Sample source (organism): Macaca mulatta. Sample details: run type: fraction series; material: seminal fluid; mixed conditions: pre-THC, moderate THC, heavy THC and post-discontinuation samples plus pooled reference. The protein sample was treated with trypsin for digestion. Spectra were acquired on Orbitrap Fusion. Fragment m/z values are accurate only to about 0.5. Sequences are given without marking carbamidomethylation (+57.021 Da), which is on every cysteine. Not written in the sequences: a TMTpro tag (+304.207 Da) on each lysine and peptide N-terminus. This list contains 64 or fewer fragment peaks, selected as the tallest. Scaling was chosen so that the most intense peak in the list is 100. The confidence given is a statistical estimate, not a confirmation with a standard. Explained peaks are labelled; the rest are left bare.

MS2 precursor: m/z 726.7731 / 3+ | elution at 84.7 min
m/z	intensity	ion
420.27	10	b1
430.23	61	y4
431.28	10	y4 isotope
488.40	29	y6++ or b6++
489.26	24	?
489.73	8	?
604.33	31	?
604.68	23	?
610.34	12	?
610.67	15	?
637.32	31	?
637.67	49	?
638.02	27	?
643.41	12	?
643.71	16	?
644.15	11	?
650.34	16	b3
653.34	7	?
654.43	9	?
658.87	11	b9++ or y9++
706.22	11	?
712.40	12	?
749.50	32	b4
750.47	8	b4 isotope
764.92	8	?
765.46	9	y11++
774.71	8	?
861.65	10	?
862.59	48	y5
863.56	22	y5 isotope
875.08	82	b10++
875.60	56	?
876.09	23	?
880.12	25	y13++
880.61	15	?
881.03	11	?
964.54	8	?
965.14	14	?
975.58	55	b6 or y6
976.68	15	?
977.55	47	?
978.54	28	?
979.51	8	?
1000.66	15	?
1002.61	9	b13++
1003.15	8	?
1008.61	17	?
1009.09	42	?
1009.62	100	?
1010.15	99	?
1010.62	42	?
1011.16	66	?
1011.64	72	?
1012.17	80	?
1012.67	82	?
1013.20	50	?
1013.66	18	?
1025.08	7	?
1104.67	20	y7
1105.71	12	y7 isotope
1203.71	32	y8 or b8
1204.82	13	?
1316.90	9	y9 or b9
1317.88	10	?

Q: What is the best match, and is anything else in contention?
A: DTEVLLVELKPGTR 99%

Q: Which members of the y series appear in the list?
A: y4, y5, y7, y11 and y13.

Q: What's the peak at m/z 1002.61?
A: m/z 1002.61: b13++, the first 13 residues (DTEVLLVELKPGT), charge 2+.

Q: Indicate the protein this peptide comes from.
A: Receptor-type tyrosine-protein phosphatase eta (PTPRJ, F6TSU2), residues 325 to 338.

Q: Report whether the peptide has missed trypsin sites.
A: There are none.